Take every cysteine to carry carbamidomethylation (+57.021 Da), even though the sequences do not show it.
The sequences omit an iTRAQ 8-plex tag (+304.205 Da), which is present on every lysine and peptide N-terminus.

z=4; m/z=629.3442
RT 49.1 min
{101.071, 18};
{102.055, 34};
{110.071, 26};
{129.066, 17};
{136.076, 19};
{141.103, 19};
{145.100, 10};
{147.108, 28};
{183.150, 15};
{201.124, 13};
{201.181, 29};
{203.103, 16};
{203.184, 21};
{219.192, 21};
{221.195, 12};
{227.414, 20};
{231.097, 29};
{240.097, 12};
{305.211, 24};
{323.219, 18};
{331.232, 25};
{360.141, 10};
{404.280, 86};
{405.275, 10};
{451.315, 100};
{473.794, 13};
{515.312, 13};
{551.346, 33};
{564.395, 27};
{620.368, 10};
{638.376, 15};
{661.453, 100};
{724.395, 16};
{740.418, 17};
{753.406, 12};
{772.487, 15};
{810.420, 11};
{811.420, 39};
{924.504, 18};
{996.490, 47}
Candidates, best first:
1) VFSN(+0.98)GADLSGITEEQPLK: 0.99
Mods: deamidation on N4 | Monoisotopic mass: 2513.3475 Da | Error: +0.1 ppm | Intensity explained: 63% | Cleavages seen: 9 of 17 | From protein: Serpin family A member 1 (SERPINA1, A0A452FJ07) | Organism: Capra hircus | Residues the ladder does not order: A6-D7, L8-Q15
Identified fragments:
{101.071, 18} (imm(Q));
{102.055, 34} (imm(E));
{110.071, 26} (n/a);
{129.066, 17} (GA internal);
{136.076, 19} (n/a);
{141.103, 19} (n/a);
{145.100, 10} (n/a);
{147.108, 28} (n/a);
{183.150, 15} (n/a);
{201.124, 13} (LS internal);
{201.181, 29} (n/a);
{203.103, 16} (TE-CO internal);
{203.184, 21} (n/a);
{219.192, 21} (n/a);
{221.195, 12} (n/a);
{227.414, 20} (n/a);
{231.097, 29} (TE internal);
{240.097, 12} (n/a);
{305.211, 24} (tag ion);
{323.219, 18} (n/a);
{331.232, 25} (y3^2+);
{360.141, 10} (TEE internal);
{404.280, 86} (b1);
{405.275, 10} (n/a);
{451.315, 100} (y1);
{473.794, 13} (n/a);
{515.312, 13} (n/a);
{551.346, 33} (b2);
{564.395, 27} (y2);
{620.368, 10} (b3-H2O);
{638.376, 15} (b3);
{661.453, 100} (y3);
{724.395, 16} (n/a);
{740.418, 17} (n/a);
{753.406, 12} (b4);
{772.487, 15} (y4-NH3);
{810.420, 11} (b5);
{811.420, 39} (n/a);
{924.504, 18} (n/a);
{996.490, 47} (b7)

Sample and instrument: Sample source (organism): Capra hircus. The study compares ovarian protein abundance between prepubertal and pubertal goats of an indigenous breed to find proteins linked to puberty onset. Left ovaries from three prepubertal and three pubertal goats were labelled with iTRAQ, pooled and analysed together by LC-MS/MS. The proteins were cleaved with trypsin. Measurements were performed with Q Exactive HF as the instrument.